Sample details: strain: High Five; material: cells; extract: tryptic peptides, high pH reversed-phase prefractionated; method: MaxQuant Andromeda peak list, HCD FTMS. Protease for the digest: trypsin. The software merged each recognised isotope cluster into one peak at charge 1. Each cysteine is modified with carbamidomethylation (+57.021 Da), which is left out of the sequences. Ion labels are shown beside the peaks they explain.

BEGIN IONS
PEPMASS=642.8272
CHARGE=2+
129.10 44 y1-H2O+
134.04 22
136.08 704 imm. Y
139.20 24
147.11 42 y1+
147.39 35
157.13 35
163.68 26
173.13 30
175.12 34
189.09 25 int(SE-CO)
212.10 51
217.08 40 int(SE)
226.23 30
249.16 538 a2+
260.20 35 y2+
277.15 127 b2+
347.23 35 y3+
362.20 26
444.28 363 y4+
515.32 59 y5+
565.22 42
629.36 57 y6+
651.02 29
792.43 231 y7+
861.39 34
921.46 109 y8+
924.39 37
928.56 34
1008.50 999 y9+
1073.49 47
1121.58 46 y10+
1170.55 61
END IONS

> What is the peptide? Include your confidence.
YLSEYNAPSLK
Confidence: 0.99

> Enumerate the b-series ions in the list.
b2.

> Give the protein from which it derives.
Exopolyphosphatase PRUNE1 (LOC113491632, A0A7E5V895, Trichoplusia ni), residues 344 to 354.

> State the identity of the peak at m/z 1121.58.
m/z 1121.58 is identified as y10+, representing the last 10 residues (LSEYNAPSLK), charge 1+.